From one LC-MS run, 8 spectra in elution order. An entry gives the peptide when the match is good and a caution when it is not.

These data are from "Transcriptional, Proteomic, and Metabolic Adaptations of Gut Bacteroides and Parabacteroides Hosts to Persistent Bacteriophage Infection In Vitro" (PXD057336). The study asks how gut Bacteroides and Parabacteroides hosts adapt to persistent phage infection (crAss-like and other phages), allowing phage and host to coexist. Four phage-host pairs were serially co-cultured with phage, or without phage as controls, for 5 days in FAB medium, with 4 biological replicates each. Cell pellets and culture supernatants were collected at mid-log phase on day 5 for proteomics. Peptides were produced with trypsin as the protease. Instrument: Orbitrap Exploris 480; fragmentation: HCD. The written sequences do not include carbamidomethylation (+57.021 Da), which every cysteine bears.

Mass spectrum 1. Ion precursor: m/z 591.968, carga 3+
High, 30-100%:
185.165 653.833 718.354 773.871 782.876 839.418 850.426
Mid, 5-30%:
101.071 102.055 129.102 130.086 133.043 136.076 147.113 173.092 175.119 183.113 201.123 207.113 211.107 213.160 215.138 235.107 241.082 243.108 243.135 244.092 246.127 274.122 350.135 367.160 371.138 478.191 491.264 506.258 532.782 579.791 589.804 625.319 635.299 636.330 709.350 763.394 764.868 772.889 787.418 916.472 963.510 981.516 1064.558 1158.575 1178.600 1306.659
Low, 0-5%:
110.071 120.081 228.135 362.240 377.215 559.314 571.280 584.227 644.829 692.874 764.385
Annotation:
175.119 → y1
377.215 → y3
506.258 → y4
763.394 → y6
850.426 → y7
963.510 → y8
215.138 → b2
102.055 → E immonium
120.081 → F immonium
ID: TLSSSFTSLSTRETTR
Assignment confidence: 80%
Other possibilities: anything else, 20%

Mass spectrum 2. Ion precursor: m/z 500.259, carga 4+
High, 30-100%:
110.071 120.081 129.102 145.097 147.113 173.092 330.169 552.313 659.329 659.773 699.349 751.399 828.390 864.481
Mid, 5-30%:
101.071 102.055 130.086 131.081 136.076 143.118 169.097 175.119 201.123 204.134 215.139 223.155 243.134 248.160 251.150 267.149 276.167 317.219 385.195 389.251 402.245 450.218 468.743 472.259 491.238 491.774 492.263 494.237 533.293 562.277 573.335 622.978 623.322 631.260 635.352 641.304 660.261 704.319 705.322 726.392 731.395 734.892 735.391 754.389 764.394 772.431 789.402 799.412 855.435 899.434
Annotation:
147.113 → y1
573.335 → y5
734.892 → y13^2+
799.412 → y14^2+
243.134 → b2
129.102 → y1-H2O
130.086 → y1-NH3
215.139 → a2
101.071 → Q immonium
102.055 → E immonium
110.071 → H immonium
735.391 → y13^2+ isotope
ID: IEGTEDSHTKDVLNQAIK
Assignment confidence: 90%
Other possibilities: n/a
Molecular formula: C84H140N24O32
Bond coverage: 5 of 17
Looks chimeric with: TAEM[Oxidation]YLTR (2+, m/z 500.74): b2 173.092, y1 175.119, y2 276.167, y3 389.251, y4 552.313, y5 699.349, y6 828.390, y7 899.434

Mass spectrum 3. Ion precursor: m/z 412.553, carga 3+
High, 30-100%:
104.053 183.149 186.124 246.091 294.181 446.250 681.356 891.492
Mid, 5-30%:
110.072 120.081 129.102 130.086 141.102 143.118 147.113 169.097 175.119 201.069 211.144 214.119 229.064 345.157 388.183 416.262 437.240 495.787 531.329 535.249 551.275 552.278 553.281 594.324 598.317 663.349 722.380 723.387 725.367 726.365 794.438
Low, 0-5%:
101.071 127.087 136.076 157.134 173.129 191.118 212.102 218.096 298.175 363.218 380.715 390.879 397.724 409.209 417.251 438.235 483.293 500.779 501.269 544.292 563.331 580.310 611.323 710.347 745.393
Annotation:
147.113 → y1
294.181 → y2
409.209 → y3
594.324 → y5
681.356 → y6
794.438 → y7
397.724 → y7^2+
891.492 → y8
446.250 → y8^2+
495.787 → y9^2+
246.091 → b2
345.157 → b3
129.102 → y1-H2O
130.086 → y1-NH3
663.349 → y6-H2O
544.292 → y10-NH3^2+
229.064 → b2-NH3
218.096 → a2
183.149 → PI-CO internal
186.124 → GK internal
211.144 → PI internal
214.119 → NV internal
298.175 → PIS internal
388.183 → SGKD internal
483.293 → PISGK internal
598.317 → PISGKD internal
104.053 → M immonium
120.081 → F immonium
ID: MNVPISGKDFK
Assignment confidence: 99%
Other possibilities: n/a
Molecular formula: C55H90N14O16S
Bond coverage: 8 of 10

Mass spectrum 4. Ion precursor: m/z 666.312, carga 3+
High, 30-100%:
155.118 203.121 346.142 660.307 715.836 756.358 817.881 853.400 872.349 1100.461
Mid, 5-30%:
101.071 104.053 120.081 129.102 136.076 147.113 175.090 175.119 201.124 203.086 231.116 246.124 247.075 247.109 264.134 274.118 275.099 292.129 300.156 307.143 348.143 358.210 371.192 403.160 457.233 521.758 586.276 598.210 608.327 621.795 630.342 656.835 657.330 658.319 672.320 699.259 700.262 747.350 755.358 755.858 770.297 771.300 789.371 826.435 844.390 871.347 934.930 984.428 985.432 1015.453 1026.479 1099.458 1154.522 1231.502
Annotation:
175.119 → y1
826.435 → y6
457.233 → y7^2+
521.758 → y8^2+
586.276 → y9^2+
621.795 → y10^2+
672.320 → y11^2+
715.836 → y12^2+
789.371 → y13^2+
817.881 → y14^2+
853.400 → y15^2+
934.930 → y16^2+
292.129 → b2
1154.522 → y9-NH3
844.390 → y15-H2O^2+
274.118 → b2-H2O
275.099 → b2-NH3
346.142 → b3-NH3
403.160 → b4-NH3
101.071 → a1
264.134 → a2
660.307 → prec-H2O^3+
120.081 → F immonium
136.076 → Y immonium
ID: QYAGFSTAEESNAFYRR
Assignment confidence: 99%
Other possibilities: n/a
Molecular formula: C88H125N25O29
Bond coverage: 12 of 16
Looks chimeric with: VMDLTATCMCK (2+, m/z 665.29): y1 147.113, b2 231.116, y2 307.143, y4 598.210, y5 699.259, y6 770.297, y7 871.347, y8 984.428, y9 1099.458

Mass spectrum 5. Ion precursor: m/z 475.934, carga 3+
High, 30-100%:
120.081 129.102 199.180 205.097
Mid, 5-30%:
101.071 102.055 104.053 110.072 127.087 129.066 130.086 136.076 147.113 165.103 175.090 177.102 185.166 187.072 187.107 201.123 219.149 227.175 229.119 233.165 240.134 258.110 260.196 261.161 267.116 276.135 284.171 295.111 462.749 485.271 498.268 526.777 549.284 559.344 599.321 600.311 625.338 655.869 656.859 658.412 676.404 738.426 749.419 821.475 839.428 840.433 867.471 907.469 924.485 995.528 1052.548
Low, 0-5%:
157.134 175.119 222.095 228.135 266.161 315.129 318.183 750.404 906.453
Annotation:
147.113 → y1
284.171 → y2
625.338 → y5
738.426 → y6
867.471 → y7
924.485 → y8
462.749 → y8^2+
995.528 → y9
498.268 → y9^2+
1052.548 → y10
526.777 → y10^2+
600.311 → y11^2+
656.859 → y12^2+
227.175 → b2
129.102 → y1-H2O
130.086 → y1-NH3
266.161 → y2-H2O
907.469 → y8-NH3
199.180 → a2
101.071 → GA-CO internal
129.066 → GA internal
177.102 → FG-CO internal
187.072 → GE internal
205.097 → FG internal
228.135 → LN internal
233.165 → LF-CO internal
258.110 → AGE internal
261.161 → LF internal
276.135 → FGA internal
315.129 → GAGE internal
318.183 → LFG internal
102.055 → E immonium
110.072 → H immonium
120.081 → F immonium
ID: ILFGAGELNNLHK
Assignment confidence: 99%
Other possibilities: n/a
Molecular formula: C65H104N18O18
Bond coverage: 10 of 12

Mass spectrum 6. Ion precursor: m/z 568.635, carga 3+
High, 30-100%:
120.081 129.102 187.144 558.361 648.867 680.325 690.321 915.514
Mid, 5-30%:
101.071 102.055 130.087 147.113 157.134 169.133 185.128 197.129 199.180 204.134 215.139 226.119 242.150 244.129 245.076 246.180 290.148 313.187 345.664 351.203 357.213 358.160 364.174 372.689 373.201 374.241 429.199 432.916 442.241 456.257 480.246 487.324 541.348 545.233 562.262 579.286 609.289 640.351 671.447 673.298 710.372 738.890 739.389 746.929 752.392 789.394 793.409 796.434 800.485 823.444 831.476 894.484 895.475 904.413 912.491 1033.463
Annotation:
147.113 → y1
246.180 → y2
374.241 → y3
487.324 → y4
558.361 → y5
671.447 → y6
800.485 → y7
915.514 → y8
244.129 → b2
562.262 → b5
690.321 → b6
345.664 → b6^2+
789.394 → b7
904.413 → b8
1033.463 → b9
609.289 → b11^2+
129.102 → y1-H2O
130.087 → y1-NH3
357.213 → y3-NH3
226.119 → b2-H2O
545.233 → b5-NH3
673.298 → b6-NH3
313.187 → ALQ internal
358.160 → DEL internal
429.199 → DELA internal
101.071 → Q immonium
102.055 → E immonium
120.081 → F immonium
ID: DKFGNQVDELALQVK
Assignment confidence: 99%
Other possibilities: n/a
Molecular formula: C75H122N20O25
Bond coverage: 11 of 14

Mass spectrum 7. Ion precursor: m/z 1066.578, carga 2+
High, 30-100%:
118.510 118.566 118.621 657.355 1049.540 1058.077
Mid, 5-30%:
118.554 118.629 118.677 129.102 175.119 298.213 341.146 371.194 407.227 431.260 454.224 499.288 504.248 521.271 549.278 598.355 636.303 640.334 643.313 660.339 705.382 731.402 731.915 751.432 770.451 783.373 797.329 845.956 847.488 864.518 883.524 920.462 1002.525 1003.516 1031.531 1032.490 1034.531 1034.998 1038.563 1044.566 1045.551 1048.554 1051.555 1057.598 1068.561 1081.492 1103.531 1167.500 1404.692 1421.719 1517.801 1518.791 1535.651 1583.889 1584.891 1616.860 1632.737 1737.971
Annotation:
175.119 → y1
549.278 → y4
705.382 → y5
1421.719 → y12
499.288 → b6
598.355 → b7
1583.889 → b16
1032.490 → y8-NH3
1103.531 → y9-NH3
1404.692 → y12-NH3
1616.860 → y14-NH3
1058.077 → prec-NH3^2+
1584.891 → b16 isotope
ID: IGASAVVLSTIASQERPNYR
Assignment confidence: 90%
Other possibilities: n/a
Molecular formula: C92H154N28O30
Bond coverage: 6 of 19

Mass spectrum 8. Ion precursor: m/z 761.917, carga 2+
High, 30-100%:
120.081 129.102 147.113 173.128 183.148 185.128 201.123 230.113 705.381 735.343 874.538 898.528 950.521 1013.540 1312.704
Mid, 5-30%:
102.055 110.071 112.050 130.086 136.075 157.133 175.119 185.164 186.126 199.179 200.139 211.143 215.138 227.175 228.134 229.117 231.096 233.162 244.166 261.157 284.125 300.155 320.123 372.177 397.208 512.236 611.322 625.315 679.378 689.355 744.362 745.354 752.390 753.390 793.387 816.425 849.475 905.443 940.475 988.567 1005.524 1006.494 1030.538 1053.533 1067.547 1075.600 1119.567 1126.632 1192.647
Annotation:
147.113 → y1
898.528 → y8
1013.540 → y9
1126.632 → y10
1312.704 → y12
705.381 → y13^2+
211.143 → b2
397.208 → b4
625.315 → b6
129.102 → y1-H2O
130.086 → y1-NH3
200.139 → y2-H2O
201.123 → y2-NH3
183.148 → a2
284.125 → PGE internal
300.155 → GEL internal
512.236 → PGELD internal
102.055 → E immonium
ID: LPGELDPEIVELAK
Assignment confidence: 90%
Other possibilities: n/a
Molecular formula: C69H115N15O23
Bond coverage: 6 of 13